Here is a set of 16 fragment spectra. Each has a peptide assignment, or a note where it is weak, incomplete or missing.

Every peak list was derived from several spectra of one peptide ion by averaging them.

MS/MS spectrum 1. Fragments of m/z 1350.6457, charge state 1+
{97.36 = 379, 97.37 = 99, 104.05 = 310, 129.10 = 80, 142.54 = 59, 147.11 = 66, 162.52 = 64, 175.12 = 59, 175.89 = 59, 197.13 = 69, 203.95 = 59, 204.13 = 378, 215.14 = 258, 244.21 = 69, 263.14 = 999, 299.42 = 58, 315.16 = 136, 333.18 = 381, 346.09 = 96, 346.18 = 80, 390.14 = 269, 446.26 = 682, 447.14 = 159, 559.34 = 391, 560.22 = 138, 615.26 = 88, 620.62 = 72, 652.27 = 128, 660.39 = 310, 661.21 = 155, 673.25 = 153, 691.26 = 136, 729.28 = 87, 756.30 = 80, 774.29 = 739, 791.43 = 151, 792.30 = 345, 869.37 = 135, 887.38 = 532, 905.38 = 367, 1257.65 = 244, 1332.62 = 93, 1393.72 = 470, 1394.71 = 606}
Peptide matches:
#1 LTDDDMTIIEGK - very high
Bond coverage: 8 of 11
Fragment matches:
M immonium: 104.05
y1-H2O: 129.10
y1: 147.11
y2: 204.13
b2: 215.14
y3-H2O: 315.16
y3: 333.18
int DDD: 346.09
int MTI: 346.18
y4: 446.26
int TDDD: 447.14
y5: 559.34
b5: 560.22
y6: 660.39
b6-H2O: 673.25
b6: 691.26
b7-H2O: 774.29
y7: 791.43
b7: 792.30
b8-H2O: 887.38
b8: 905.38

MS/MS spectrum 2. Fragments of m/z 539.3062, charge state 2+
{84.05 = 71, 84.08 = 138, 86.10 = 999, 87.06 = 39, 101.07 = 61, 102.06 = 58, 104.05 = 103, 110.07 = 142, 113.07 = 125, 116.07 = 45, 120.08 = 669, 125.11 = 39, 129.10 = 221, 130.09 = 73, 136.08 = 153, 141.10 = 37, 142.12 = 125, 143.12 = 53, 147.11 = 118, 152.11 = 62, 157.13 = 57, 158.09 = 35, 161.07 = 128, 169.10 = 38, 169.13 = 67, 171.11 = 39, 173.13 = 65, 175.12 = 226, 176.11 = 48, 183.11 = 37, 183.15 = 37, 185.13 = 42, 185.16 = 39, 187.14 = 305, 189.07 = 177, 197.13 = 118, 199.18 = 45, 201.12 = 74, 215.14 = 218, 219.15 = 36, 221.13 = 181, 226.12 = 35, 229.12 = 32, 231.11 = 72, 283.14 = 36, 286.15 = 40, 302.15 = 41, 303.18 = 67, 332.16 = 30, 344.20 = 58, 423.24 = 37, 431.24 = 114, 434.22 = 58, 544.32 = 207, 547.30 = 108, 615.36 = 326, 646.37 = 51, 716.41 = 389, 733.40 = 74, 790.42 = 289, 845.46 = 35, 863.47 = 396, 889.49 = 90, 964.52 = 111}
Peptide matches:
#1 LTFTALQQR - very high
Bond coverage: 8 of 8
Fragment matches:
Q-NH3 immonium: 84.05
L/I immonium: 86.10
Q immonium: 101.07
F immonium: 120.08
int AL-CO: 157.13
y1-NH3: 158.09
y1: 175.12
int AL: 185.13
a2: 187.14
b2-H2O: 197.13
b2: 215.14
y2-NH3: 286.15
y2: 303.18
b3-H2O: 344.20
y7-H2O²⁺: 423.24
y3: 431.24
y4: 544.32
y5: 615.36
y6: 716.41
y7-H2O: 845.46
y7: 863.47
y8: 964.52

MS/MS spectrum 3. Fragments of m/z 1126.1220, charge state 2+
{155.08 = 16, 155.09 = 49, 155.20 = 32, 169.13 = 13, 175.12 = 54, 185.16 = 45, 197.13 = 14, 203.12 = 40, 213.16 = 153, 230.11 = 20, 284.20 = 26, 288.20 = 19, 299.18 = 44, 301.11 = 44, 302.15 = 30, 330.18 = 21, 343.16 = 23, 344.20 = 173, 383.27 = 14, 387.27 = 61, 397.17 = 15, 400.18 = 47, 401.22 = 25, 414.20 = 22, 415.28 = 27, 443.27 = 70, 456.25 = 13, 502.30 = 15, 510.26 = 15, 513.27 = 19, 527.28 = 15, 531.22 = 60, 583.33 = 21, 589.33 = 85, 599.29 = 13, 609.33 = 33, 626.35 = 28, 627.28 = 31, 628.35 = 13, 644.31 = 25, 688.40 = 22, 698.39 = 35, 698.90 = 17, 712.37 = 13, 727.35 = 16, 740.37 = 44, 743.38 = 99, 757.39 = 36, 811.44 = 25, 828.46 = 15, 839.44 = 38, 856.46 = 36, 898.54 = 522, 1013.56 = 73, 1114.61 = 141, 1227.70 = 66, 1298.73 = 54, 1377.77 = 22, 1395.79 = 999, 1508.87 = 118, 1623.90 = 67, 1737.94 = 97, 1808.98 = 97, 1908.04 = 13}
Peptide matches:
#1 LVMVANDLPALTDPLVSDVLR - very high
Bond coverage: 18 of 20
Fragment matches:
y1: 175.12
a2: 185.16
b2: 213.16
y2: 288.20
int AND: 301.11
int MVA: 302.15
int VMV: 330.18
int NDL: 343.16
b3: 344.20
y3: 387.27
int VAND: 400.18
int VMVA: 401.22
int ANDL: 414.20
a4: 415.28
b4: 443.27
y4: 502.30
y5: 589.33
b6: 628.35
y6: 688.40
b7: 743.38
a8: 828.46
b8-NH3: 839.44
b8: 856.46
y8: 898.54
y9: 1013.56
y10: 1114.61
y11: 1227.70
y12: 1298.73
y13-H2O: 1377.77
y13: 1395.79
y14: 1508.87
y15: 1623.90
y16: 1737.94
y17: 1808.98
y18: 1908.04

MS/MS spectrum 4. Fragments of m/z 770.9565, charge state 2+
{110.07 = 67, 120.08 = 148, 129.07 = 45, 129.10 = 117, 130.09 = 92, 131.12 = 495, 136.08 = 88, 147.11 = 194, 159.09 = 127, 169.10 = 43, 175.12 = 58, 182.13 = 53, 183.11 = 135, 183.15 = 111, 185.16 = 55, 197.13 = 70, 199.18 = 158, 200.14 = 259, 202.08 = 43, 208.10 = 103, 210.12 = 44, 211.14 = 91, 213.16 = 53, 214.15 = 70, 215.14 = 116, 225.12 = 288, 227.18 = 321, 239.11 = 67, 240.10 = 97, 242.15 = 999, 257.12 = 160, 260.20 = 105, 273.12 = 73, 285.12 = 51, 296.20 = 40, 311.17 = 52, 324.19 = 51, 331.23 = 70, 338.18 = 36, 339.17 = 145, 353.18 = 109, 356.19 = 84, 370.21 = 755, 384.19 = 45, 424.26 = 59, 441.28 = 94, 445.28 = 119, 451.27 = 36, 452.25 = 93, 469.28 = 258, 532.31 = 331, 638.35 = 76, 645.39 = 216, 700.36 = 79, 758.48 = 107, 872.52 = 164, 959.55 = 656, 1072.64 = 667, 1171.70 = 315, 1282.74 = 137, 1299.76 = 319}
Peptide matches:
#1 LQQVISNLLSNAIK - very high
Bond coverage: 12 of 13
Fragment matches:
y1-H2O: 129.10
y1-NH3: 130.09
y1: 147.11
int VI-CO: 185.16
int LL-CO: 199.18
int SN: 202.08
int VI: 213.16
a2: 214.15
b2-NH3: 225.12
int LL: 227.18
b2: 242.15
int QQ: 257.12
y2: 260.20
int SNA: 273.12
y3: 331.23
b3-NH3: 353.18
int QQV: 356.19
b3: 370.21
a4: 441.28
y4: 445.28
b4-H2O: 451.27
b4-NH3: 452.25
b4: 469.28
y5: 532.31
y6: 645.39
y7: 758.48
y8: 872.52
y9: 959.55
y10: 1072.64
y11: 1171.70
y12-NH3: 1282.74
y12: 1299.76

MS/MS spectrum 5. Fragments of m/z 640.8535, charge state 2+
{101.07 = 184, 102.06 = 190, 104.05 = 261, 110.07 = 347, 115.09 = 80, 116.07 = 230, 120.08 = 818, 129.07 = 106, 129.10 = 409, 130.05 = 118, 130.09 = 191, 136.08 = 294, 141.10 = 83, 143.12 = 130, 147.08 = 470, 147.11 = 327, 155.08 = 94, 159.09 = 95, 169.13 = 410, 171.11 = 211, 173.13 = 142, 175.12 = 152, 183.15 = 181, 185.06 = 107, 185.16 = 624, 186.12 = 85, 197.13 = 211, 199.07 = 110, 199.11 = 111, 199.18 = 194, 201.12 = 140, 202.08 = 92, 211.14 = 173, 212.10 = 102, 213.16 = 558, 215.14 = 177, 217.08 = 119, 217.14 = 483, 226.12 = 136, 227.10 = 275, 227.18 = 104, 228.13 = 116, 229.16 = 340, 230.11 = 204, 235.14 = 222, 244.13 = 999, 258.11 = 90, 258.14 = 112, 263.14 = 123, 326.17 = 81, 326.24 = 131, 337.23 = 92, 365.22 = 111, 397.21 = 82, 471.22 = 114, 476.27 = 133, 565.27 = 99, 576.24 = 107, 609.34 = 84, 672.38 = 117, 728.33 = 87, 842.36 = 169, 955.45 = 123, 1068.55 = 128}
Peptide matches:
#1 LVLLNYFGEGR - very high
Bond coverage: 5 of 10
Fragment matches:
E immonium: 102.06
F immonium: 120.08
Y immonium: 136.08
y1: 175.12
a2: 185.16
b2: 213.16
b3: 326.24
y5: 565.27
y6: 728.33
y8: 955.45
y9: 1068.55

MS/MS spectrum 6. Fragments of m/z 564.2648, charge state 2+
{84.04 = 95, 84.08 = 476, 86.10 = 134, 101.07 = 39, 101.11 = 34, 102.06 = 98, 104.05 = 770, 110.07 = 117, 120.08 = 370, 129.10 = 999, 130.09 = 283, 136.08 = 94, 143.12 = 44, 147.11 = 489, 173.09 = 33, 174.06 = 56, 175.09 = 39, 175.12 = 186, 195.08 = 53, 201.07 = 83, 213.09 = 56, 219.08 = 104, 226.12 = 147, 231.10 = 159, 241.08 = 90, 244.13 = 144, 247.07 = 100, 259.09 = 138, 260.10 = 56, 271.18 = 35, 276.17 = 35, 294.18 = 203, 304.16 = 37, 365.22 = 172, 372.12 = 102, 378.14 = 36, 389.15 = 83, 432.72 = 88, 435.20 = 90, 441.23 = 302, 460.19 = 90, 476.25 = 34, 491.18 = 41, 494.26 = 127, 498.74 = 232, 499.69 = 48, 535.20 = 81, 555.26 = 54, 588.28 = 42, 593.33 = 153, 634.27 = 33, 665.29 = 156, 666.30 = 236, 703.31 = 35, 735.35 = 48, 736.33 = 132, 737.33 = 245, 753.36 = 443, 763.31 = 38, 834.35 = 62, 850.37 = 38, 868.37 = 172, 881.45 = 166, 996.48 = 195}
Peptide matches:
#1 MDKC(+57.02)VEAFK - very high
Bond coverage: 8 of 8
Fragment matches:
E-H2O immonium: 84.04
K-NH3 immonium: 84.08
K immonium: 101.11
E immonium: 102.06
M immonium: 104.05
F immonium: 120.08
y1-H2O: 129.10
y1-NH3: 130.09
y1: 147.11
a2: 219.08
int DK: 244.13
b2: 247.07
int C(+57.02)V: 260.10
y2-H2O: 276.17
y2: 294.18
y3: 365.22
int C(+57.02)VE: 389.15
y7-NH3²⁺: 432.72
y7²⁺: 441.23
int C(+57.02)VEA: 460.19
y4-H2O: 476.25
y4: 494.26
y8²⁺: 498.74
b4: 535.20
parent-H2O²⁺: 555.26
y5: 593.33
b5: 634.27
y6-H2O: 735.35
y6-NH3: 736.33
y6: 753.36
b6: 763.31
b7: 834.35
y7: 881.45
y8: 996.48

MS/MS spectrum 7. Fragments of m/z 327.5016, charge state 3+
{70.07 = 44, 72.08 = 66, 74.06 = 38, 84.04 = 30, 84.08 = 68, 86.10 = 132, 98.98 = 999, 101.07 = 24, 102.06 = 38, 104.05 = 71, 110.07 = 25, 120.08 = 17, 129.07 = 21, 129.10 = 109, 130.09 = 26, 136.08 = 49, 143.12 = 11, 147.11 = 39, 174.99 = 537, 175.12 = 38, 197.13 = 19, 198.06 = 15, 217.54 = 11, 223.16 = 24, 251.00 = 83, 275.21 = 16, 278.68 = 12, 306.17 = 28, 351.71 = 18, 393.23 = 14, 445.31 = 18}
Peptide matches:
#1 M(+15.99)MGAEGLKK - moderate
#2 MM(+15.99)GAEGLKK - very low
The peaks do not settle the modification site.
Fragment matches for the leading candidate:
y1²⁺: 74.06
E-H2O immonium: 84.04
K-NH3 immonium: 84.08
L/I immonium: 86.10
E immonium: 102.06
M immonium: 104.05
y1-H2O: 129.10
y1-NH3: 130.09
y1: 147.11
y4²⁺: 223.16
y2: 275.21
y5-H2O²⁺: 278.68
parent-CH4SO³⁺: 306.17
y7²⁺: 351.71
y4: 445.31

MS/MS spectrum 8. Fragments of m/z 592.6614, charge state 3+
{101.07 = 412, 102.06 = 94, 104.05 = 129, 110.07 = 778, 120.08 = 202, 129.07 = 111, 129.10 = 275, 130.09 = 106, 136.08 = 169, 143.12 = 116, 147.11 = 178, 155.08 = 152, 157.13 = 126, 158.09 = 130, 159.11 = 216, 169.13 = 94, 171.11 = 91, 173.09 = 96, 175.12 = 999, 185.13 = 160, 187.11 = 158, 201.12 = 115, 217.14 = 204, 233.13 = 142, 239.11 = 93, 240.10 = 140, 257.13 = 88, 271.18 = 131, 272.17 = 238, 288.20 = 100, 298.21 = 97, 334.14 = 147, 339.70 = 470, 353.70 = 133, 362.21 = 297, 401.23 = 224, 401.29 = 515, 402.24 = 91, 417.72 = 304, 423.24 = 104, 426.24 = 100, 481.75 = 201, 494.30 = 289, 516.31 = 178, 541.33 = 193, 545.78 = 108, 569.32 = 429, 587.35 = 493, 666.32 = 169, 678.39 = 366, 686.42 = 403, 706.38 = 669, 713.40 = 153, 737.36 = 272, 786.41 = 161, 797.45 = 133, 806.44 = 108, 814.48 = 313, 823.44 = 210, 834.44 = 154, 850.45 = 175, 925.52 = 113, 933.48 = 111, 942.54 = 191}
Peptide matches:
#1 MLRPAHQQQVADILR - very high
Bond coverage: 11 of 14
Fragment matches:
Q immonium: 101.07
M immonium: 104.05
H immonium: 110.07
int VA-CO: 143.12
y1-NH3: 158.09
int VA: 171.11
y1: 175.12
b3²⁺: 201.12
a2: 217.14
int QQ: 257.13
y2-NH3: 271.18
y2: 288.20
b6²⁺: 353.70
b3: 401.23
y3: 401.29
b3 isotope: 402.24
b7²⁺: 417.72
b8²⁺: 481.75
y4: 516.31
a5: 541.33
b9²⁺: 545.78
b5: 569.32
y5: 587.35
a6: 678.39
y6: 686.42
b6: 706.38
y7-NH3: 797.45
a7: 806.44
y7: 814.48
b7: 834.44
y8-NH3: 925.52
y8: 942.54

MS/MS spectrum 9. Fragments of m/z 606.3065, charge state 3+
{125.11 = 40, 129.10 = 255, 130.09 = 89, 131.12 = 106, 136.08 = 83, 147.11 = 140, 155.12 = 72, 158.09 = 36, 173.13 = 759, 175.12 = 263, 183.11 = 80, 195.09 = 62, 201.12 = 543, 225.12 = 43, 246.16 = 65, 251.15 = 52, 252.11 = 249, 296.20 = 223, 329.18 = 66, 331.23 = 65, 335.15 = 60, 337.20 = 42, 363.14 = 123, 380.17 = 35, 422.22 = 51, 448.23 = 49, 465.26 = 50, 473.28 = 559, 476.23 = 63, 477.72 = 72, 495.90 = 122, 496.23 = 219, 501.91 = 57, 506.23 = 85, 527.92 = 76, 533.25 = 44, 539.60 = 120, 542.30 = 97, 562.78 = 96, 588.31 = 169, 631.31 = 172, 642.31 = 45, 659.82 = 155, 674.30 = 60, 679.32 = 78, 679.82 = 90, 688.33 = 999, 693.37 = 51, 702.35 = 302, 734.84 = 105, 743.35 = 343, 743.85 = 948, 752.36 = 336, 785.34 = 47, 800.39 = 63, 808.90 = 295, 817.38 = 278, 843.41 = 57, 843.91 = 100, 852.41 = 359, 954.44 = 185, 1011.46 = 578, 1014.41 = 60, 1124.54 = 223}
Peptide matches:
#1 LSIQGGHLGHDNN(+0.98)GGIAR - very high
Bond coverage: 15 of 17
Fragment matches:
y1-NH3: 158.09
a2: 173.13
y1: 175.12
b2-H2O: 183.11
int GH: 195.09
b2: 201.12
y2: 246.16
int HL: 251.15
int GGH: 252.11
b3-H2O: 296.20
int SIQ: 329.18
int QGGH: 380.17
y5: 473.28
y9²⁺: 477.72
y15³⁺: 501.91
y10²⁺: 506.23
y16³⁺: 539.60
y11²⁺: 562.78
y6: 588.31
y12²⁺: 631.31
y13²⁺: 659.82
y14-H2O²⁺: 679.32
y14-NH3²⁺: 679.82
y14²⁺: 688.33
b7: 693.37
y7: 702.35
y15-H2O²⁺: 743.35
y15-NH3²⁺: 743.85
y15²⁺: 752.36
y16-NH3²⁺: 800.39
y16²⁺: 808.90
y8: 817.38
y17-H2O²⁺: 843.41
y17-NH3²⁺: 843.91
y17²⁺: 852.41
y9: 954.44
y10: 1011.46
y11: 1124.54

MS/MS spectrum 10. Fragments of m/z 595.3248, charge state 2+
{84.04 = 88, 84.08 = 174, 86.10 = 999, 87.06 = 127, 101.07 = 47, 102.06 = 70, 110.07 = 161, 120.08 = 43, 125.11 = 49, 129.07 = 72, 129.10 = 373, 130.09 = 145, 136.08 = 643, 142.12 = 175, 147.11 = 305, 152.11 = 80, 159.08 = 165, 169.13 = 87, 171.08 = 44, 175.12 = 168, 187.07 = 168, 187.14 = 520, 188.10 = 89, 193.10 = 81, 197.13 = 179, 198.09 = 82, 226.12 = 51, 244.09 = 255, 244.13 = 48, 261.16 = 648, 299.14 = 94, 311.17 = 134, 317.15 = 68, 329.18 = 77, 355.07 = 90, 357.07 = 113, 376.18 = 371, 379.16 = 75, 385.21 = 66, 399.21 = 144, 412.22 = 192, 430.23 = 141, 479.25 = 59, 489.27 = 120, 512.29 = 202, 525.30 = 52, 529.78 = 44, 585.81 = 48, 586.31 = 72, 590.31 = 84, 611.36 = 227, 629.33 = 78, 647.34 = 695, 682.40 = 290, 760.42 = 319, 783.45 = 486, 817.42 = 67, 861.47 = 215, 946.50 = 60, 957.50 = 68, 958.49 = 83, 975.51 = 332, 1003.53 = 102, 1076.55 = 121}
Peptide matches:
#1 LTNTLGTIN(+0.98)NK - high
Bond coverage: 10 of 10
Fragment matches:
K-NH3 immonium: 84.08
L/I immonium: 86.10
N immonium: 87.06
y1-H2O: 129.10
y1-NH3: 130.09
y1: 147.11
int GT: 159.08
a2: 187.14
b2-H2O: 197.13
y2-NH3: 244.13
y2: 261.16
int TNT-H2O: 299.14
b3-H2O: 311.17
int TNT: 317.15
b3: 329.18
y3: 376.18
b4-H2O: 412.22
b4: 430.23
y9-H2O²⁺: 479.25
y4: 489.27
b5-H2O: 525.30
y10-H2O²⁺: 529.78
y5: 590.31
y6-H2O: 629.33
y6: 647.34
y7: 760.42
y8: 861.47
y9-H2O: 957.50
y9-NH3: 958.49
y9: 975.51
y10: 1076.55

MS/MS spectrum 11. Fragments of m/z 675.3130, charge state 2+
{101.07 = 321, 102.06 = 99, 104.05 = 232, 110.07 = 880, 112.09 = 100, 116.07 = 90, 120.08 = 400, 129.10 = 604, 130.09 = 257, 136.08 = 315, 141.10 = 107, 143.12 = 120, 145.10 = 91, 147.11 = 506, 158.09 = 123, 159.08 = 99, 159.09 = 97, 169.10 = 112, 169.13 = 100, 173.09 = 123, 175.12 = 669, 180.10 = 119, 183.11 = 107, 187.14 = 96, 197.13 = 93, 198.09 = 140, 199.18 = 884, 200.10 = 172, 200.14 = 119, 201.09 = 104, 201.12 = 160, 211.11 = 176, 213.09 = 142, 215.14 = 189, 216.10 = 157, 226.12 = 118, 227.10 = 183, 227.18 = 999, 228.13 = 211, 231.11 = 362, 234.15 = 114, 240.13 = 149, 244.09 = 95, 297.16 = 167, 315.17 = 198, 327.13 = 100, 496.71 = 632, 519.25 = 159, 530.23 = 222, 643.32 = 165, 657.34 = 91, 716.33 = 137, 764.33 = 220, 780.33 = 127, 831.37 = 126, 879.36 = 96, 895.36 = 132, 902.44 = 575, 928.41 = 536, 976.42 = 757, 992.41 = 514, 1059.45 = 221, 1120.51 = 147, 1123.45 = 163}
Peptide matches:
#1 LLMPDNM(+15.99)SQER - very high
Bond coverage: 6 of 10
Fragment matches:
Q immonium: 101.07
E immonium: 102.06
M immonium: 104.05
R-NH3 immonium: 112.09
y1-NH3: 158.09
y1: 175.12
a2: 199.18
b2: 227.18
int PDN: 327.13
y8²⁺: 496.71
y4: 519.25
parent-CH4SO²⁺: 643.32
y6-CH4SO: 716.33
y6: 780.33
y7-CH4SO: 831.37
y7: 895.36
y8-CH4SO: 928.41
y8: 992.41
y9-CH4SO: 1059.45
y9: 1123.45

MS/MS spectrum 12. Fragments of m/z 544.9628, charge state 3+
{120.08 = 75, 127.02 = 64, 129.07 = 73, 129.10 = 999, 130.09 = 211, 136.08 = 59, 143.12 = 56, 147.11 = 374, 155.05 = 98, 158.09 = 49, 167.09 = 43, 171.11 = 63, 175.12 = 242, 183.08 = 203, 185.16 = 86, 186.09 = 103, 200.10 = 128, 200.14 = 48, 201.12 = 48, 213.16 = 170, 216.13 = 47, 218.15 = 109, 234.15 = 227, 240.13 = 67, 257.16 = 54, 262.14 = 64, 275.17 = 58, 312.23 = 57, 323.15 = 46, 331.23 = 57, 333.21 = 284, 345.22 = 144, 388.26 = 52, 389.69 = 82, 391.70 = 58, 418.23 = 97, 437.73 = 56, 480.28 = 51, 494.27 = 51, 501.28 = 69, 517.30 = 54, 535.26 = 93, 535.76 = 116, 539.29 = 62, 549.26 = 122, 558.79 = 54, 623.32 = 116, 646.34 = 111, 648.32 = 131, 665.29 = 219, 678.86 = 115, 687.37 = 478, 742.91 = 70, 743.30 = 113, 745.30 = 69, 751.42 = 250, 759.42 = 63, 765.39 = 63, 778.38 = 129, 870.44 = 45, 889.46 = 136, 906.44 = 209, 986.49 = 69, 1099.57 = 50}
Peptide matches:
#1 MKTRTQQIEELQK - very high
Bond coverage: 8 of 12
Fragment matches:
y1-H2O: 129.10
y1-NH3: 130.09
y1: 147.11
y2-H2O: 257.16
y2: 275.17
y3: 388.26
b7²⁺: 437.73
b8²⁺: 494.27
y12³⁺: 501.28
parent-NH3³⁺: 539.29
b9²⁺: 558.79
b10²⁺: 623.32
y5: 646.34
y11-NH3²⁺: 678.86
y11²⁺: 687.37
y12-NH3²⁺: 742.91
y12²⁺: 751.42
y6: 759.42

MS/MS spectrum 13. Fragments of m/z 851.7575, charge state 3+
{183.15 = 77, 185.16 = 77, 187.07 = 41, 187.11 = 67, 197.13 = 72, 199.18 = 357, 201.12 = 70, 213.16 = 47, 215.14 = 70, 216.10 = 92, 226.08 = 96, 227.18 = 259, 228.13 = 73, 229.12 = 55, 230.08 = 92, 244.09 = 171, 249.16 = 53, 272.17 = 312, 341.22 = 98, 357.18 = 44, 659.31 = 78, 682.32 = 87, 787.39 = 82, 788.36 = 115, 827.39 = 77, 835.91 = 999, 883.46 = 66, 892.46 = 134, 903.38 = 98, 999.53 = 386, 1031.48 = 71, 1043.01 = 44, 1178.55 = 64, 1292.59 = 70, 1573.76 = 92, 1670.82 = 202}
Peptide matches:
#1 LLNEN(+0.98)NALPPLANFKDESGNEPR - low
#2 LLNENN(+0.98)ALPPLANFKDESGNEPR - low
#3 LLN(+0.98)ENNALPPLANFKDESGNEPR - very low
The peaks do not settle the modification site.
Fragment matches for the leading candidate:
a2: 199.18
int NE-CO: 216.10
int NE-H2O: 226.08
b2: 227.18
int LN: 228.13
int N(+0.98)N: 230.08
int NE: 244.09
y2: 272.17
b3: 341.22
int LNE: 357.18
y6: 659.31
y12²⁺: 682.32
y14²⁺: 787.39
y7: 788.36
y15-NH3²⁺: 827.39
y15²⁺: 835.91
b8: 883.46
y16²⁺: 892.46
y8: 903.38
y9: 1031.48
y10: 1178.55
y11: 1292.59
y14: 1573.76
y15: 1670.82

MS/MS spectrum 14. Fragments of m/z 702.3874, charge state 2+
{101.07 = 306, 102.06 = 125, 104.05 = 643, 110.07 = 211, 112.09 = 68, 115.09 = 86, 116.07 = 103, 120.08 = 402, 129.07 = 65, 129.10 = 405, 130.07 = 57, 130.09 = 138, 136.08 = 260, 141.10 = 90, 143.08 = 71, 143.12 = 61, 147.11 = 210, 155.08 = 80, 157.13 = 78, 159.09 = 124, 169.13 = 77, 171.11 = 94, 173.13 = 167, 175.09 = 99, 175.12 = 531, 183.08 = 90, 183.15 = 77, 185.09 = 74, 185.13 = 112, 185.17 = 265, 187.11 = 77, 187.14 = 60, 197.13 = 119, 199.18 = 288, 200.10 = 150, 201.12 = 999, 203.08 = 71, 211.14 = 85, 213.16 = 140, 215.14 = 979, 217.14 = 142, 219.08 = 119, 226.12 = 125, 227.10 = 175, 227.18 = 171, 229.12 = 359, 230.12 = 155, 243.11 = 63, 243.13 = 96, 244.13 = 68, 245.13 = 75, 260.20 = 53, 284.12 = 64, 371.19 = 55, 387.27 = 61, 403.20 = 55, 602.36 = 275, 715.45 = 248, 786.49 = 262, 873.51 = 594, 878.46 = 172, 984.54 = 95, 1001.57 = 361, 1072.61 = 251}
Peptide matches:
#1 LSMAQSALSQIVR - very high
Bond coverage: 9 of 12
Fragment matches:
Q immonium: 101.07
M immonium: 104.05
R-NH3 immonium: 112.09
a2: 173.13
y1: 175.12
b2: 201.12
y3: 387.27
b4: 403.20
y5: 602.36
y6: 715.45
y7: 786.49
y8: 873.51
y9-NH3: 984.54
y9: 1001.57
y10: 1072.61

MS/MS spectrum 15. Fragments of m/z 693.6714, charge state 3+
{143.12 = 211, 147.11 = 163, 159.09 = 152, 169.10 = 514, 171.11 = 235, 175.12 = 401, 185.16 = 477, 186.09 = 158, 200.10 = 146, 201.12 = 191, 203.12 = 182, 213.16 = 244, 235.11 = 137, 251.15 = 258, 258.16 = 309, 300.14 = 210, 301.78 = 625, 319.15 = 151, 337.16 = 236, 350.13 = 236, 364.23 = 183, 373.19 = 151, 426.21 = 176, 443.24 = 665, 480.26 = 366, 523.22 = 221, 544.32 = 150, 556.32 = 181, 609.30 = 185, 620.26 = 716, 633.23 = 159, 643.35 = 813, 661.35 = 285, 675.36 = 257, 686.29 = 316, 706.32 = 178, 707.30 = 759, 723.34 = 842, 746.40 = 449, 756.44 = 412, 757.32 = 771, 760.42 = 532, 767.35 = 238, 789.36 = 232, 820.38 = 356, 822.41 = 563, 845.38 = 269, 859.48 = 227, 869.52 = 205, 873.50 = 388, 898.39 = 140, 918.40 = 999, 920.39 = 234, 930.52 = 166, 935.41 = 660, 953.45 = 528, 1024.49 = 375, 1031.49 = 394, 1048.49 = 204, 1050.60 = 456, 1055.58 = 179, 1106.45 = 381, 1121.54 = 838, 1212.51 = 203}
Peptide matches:
#1 LVC(+57.02)ATNADLPAMVNEGTFR - very high
Bond coverage: 11 of 18
Fragment matches:
y1: 175.12
a2: 185.16
b2: 213.16
int PAM: 300.14
b3: 373.19
y4: 480.26
y5: 609.30
y6-NH3: 706.32
y6: 723.34
y7: 822.41
b8: 845.38
y8: 953.45
y9: 1024.49
y10: 1121.54

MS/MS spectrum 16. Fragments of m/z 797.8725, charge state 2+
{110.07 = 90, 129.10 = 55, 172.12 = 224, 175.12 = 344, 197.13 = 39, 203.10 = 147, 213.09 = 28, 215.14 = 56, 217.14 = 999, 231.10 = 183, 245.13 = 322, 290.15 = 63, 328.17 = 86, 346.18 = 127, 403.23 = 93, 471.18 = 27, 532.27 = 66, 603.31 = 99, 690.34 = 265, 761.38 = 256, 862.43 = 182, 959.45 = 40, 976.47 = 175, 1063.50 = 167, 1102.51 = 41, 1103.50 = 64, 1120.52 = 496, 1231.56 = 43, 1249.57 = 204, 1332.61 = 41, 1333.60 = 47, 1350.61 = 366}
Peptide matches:
#1 MITEGSNTASAEIDR - very high
Bond coverage: 12 of 14
Fragment matches:
y1: 175.12
int IT-H2O: 197.13
int TE-CO: 203.10
int TE-H2O: 213.09
int IT: 215.14
a2: 217.14
int TE: 231.10
b2: 245.13
y2: 290.15
b3-H2O: 328.17
b3: 346.18
y3: 403.23
y4: 532.27
y5: 603.31
y6: 690.34
y7: 761.38
y8: 862.43
y9-NH3: 959.45
y9: 976.47
y11-H2O: 1102.51
y11-NH3: 1103.50
y11: 1120.52
y12-H2O: 1231.56
y12: 1249.57
y13-H2O: 1332.61
y13-NH3: 1333.60
y13: 1350.61

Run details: Species sampled: Escherichia coli. Fragmentation type: HCD.